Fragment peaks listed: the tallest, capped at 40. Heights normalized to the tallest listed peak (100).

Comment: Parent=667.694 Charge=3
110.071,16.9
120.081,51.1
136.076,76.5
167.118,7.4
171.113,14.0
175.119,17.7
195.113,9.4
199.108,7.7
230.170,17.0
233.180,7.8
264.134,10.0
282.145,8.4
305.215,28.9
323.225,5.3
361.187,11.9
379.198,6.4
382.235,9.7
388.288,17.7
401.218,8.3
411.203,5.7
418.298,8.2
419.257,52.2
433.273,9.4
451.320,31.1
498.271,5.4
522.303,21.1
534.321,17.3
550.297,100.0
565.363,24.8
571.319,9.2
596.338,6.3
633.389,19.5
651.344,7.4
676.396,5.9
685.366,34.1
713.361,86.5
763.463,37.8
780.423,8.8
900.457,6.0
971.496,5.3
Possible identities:
1. (tmtpro)-NMYPPPSFPTNK(tmtpro) (prob. 99%)
Mods: a TMTpro tag on the N-terminus and a TMTpro tag on K12
Molecular formula: C80[13C]14H143N17[15N]4O24S
Theoretical neutral mass: 2000.0687 Da
Share of listed intensity explained: 75%
Backbone bonds with an ion: 7 of 11
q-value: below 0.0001
Taxon: Homo sapiens
Order not shown by the fragments: P5-F8, P9-T10
Matched peaks:
* 550.297 = b2
* 713.361 = b3
* 136.076 = Imm-Y
* 419.257 = b1
* 120.081 = Imm-F
* 763.463 = y4
* 685.366 = a3
* 451.320 = y1
* 305.215 = tag ion
* 565.363 = y2
* 522.303 = a2
* 171.113 = internal PT-28
* 264.134 = internal PPS-18
* 382.235 = y4(2+)
* 195.113 = internal PP
* 282.145 = internal PPS
* 199.108 = internal PT
* 167.118 = internal PP-28
* 379.198 = internal PPPS
* 596.338 = y8(2+)

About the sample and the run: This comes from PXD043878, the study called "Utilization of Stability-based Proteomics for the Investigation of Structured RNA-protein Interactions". The biological source of the sample is Homo sapiens. Experimental condition: strain: LNCaP; material: nuclear lysate. The sample was digested using trypsin. Precursors were fragmented using HCD; instrument: Orbitrap Exploris 480.